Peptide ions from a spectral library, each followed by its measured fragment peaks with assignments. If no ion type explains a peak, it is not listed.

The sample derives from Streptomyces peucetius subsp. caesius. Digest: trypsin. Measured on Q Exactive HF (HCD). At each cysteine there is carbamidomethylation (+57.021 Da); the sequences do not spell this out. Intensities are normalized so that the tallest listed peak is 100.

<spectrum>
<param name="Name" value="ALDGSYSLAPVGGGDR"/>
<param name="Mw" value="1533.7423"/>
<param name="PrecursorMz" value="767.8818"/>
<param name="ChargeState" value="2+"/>
<mz>112.087 136.076 157.134 158.092 175.119 185.128 197.129 461.213 657.331 728.368 841.448 928.482 1073.533 1091.547 1161.562 1162.565 1178.594 1235.595 1350.622</mz>
<h>10 32 29 12 66 14 9 11 100 58 31 53 9 31 8 8 8 12 11</h>
<assignment>"immonium R-NH3" "immonium Y" "a2" "y1-NH3" "y1" "b2" "internal PV" "y5" "y7" "y8" "y9" "y10" "y11-H2O" "y11" "y12-NH3" "y12-NH3 isotope" "y12" "y13" "y14"</assignment>
</spectrum>
P(correct): 99%

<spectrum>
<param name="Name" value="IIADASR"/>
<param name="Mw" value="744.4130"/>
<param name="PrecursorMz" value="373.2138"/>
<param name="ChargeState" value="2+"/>
<mz>86.097 112.087 158.093 175.119 199.181 227.176 245.126 333.187 448.217 519.252 632.336</mz>
<h>100 2 3 8 35 5 2 17 4 32 6</h>
<assignment>"immonium L/I" "immonium R-NH3" "y1-NH3" "y1" "a2" "b2" "y2-NH3" "y3" "y4" "y5" "y6"</assignment>
</spectrum>
P(correct): 90%
Next best: LLADASR, probability 5%

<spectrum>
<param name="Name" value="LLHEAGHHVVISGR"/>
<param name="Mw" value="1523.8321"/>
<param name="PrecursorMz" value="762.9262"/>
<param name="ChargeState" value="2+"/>
<mz>110.072 112.088 158.093 175.119 199.181 201.123 232.141 239.114 249.099 267.110 319.173 320.137 338.147 346.225 364.235 380.195 395.169 432.260 493.276 531.322 564.319 621.336 630.391 640.832 649.839 706.388 730.397 753.921 754.412 758.399 767.454 895.461 904.510 961.526 994.537 1032.570 1093.589 1143.608 1161.612 1206.682 1298.689</mz>
<h>61 4 4 31 7 4 10 10 10 27 25 9 7 9 48 4 6 15 20 29 8 6 19 7 100 16 10 9 6 10 43 9 21 36 7 66 5 6 54 9 16</h>
<assignment>"immonium H" "immonium R-NH3" "y1-NH3" "y1" "a2" "internal IS" "y2" "internal HE-CO" "internal HE-H2O" "internal HE" "y3" "internal HEA-H2O" "internal HEA" "b3-H2O" "b3" "internal LHE" "internal HEAG" "y4" "b4" "y5" "b5" "b6" "y6" "y12-H2O^2+" "y12^2+" "y13^2+" "a7" "prec-H2O^2+" "prec-NH3^2+" "b7" "y7" "b8" "y8" "y9" "b9" "y10" "b10" "y11-H2O" "y11" "b11" "y12"</assignment>
</spectrum>
P(correct): 99%

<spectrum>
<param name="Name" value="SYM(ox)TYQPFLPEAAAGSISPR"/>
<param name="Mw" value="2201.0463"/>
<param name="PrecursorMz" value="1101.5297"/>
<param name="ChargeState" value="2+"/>
<mz>175.119 231.079 245.128 249.091 272.172 359.203 394.141 398.137 412.154 481.172 499.187 616.340 644.239 687.371 772.285 829.445 1055.550 1168.634 1315.688 1412.753 1522.806 1523.800 1540.815 1703.843</mz>
<h>7 10 5 13 4 6 7 8 4 12 7 4 9 5 3 6 62 9 4 100 4 9 12 4</h>
<assignment>"y1" "internal M(ox)T-H2O" "internal PF" "internal M(ox)T" "y2" "y3" "internal YM(ox)T-H2O" "b3" "internal YM(ox)T" "b4-H2O" "b4" "y6" "b5-H2O" "y7" "b6-H2O" "y9" "y11" "y12" "y13" "y14" "y15-H2O" "y15-NH3" "y15" "y16"</assignment>
</spectrum>
P(correct): 99%

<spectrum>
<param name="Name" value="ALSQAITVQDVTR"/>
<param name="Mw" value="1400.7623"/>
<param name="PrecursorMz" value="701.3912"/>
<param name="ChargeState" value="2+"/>
<mz>101.072 157.134 158.092 175.119 185.129 287.134 375.237 490.261 618.318 717.391 818.438 931.521 1002.560 1217.639</mz>
<h>18 83 13 79 71 40 17 15 32 30 100 74 74 14</h>
<assignment>"immonium Q" "a2" "y1-NH3" "y1" "b2" "internal SQA" "y3" "y4" "y5" "y6" "y7" "y8" "y9" "y11"</assignment>
</spectrum>
P(correct): 99%

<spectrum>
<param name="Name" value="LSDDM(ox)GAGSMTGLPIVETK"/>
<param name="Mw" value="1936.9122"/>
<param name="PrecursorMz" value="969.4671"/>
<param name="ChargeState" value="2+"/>
<mz>147.113 183.149 201.124 205.065 211.144 230.150 248.161 263.070 268.168 276.102 310.213 318.093 320.091 330.168 359.191 377.204 378.097 391.129 431.178 439.254 465.129 476.271 514.212 642.274 668.400 686.409 688.257 799.493 856.515 957.570 1088.611 1121.418 1175.626 1232.661 1303.685 1360.710</mz>
<h>11 12 8 4 12 6 29 7 5 5 8 7 6 4 32 19 4 4 7 18 6 32 5 6 6 100 4 5 18 20 15 4 11 34 8 14</h>
<assignment>"y1" "internal LP-CO" "b2" "internal M(ox)G" "internal LP" "y2-H2O" "y2" "internal DM(ox)" "internal GLP" "internal M(ox)GA" "internal PIV" "internal SDD" "internal DM(ox)G" "internal VET" "y3-H2O" "y3" "internal DDM(ox)" "internal DM(ox)GA" "b4" "internal PIVE" "internal SDDM(ox)" "y4" "b5-CH4SO" "b7-CH4SO" "y6-H2O" "y6" "b7-H2O" "y7" "y8" "y9" "y10" "b12-H2O" "y11" "y12" "y13" "y14"</assignment>
</spectrum>
P(correct): 99%